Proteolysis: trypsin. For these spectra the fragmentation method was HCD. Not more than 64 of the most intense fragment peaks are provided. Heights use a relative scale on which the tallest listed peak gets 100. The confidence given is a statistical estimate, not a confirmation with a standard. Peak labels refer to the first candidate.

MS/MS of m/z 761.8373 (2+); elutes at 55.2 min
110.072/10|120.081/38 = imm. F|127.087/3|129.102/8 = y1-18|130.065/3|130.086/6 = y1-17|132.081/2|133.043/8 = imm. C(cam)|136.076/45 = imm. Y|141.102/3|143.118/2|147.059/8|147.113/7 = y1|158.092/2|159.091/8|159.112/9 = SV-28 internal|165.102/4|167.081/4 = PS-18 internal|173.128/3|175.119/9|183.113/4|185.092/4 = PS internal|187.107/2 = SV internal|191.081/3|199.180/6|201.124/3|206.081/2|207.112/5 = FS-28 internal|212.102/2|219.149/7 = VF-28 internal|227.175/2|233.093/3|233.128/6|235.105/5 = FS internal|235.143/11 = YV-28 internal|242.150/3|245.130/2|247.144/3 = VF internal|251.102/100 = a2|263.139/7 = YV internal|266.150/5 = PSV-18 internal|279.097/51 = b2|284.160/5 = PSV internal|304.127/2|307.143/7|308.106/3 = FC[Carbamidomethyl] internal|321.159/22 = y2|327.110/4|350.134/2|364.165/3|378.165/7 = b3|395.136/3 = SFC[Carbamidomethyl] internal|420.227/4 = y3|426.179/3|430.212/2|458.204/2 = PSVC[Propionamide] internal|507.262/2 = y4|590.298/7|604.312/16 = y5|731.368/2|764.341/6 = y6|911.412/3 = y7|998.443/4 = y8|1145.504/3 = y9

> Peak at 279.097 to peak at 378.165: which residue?
gap=99.068; residue=valine (V); residue mass=99.068

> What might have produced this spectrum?
DYVFSFC[Carbamidomethyl]PSVC[Propionamide]K
Confidence: very likely
Runners-up: none close

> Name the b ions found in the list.
b2 and b3.

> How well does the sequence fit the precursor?
The theoretical m/z is 761.8389, which gives an error of -2.1 ppm.

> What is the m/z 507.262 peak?
The identity of the m/z 507.262 peak is y4: the last 4 residues (SVCK), charge 1+.

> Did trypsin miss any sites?
No, none.